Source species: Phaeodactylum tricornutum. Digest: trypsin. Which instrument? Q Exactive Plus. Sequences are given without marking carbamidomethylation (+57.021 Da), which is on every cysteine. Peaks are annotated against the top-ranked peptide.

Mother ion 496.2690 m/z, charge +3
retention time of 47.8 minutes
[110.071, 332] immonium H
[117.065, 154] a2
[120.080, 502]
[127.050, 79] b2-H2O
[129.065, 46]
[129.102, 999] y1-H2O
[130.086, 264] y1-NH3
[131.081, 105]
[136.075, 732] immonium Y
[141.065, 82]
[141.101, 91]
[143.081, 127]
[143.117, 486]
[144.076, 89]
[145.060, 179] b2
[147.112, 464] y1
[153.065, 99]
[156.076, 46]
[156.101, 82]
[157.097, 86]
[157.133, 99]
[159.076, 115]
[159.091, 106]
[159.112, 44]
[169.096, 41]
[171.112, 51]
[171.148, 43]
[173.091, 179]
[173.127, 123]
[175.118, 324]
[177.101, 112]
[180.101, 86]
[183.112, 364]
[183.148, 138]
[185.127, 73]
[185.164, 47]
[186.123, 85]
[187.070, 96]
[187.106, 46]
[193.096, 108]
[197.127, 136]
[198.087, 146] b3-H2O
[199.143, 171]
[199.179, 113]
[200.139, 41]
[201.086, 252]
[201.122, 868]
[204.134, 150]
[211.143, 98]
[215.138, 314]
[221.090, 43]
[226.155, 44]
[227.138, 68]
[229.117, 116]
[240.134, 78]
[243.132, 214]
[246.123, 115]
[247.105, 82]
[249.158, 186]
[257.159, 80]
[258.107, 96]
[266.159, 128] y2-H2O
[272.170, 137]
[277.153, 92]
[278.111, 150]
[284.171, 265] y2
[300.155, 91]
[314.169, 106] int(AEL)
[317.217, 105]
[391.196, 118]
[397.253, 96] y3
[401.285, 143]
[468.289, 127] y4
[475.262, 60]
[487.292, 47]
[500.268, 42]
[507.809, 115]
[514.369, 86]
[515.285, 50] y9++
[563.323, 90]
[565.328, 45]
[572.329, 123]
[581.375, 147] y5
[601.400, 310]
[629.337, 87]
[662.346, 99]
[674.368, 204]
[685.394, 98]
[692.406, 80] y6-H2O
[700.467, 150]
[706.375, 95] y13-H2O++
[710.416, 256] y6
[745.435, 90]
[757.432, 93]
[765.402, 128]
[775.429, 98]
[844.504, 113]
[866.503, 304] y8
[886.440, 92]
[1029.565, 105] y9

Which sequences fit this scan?
GSAELYGVELALHK
Posterior probability: 99%

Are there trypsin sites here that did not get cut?
The peptide contains none.

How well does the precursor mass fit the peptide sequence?
The m/z should be 496.2682 in theory, so the error is +1.6 ppm.

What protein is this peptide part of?
Protein CLP1 homolog (PHATRDRAFT_15508, B7G903), residues 27 to 40.

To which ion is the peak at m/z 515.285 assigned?
m/z 515.285 is y9++: the last 9 residues (YGVELALHK), charge 2+.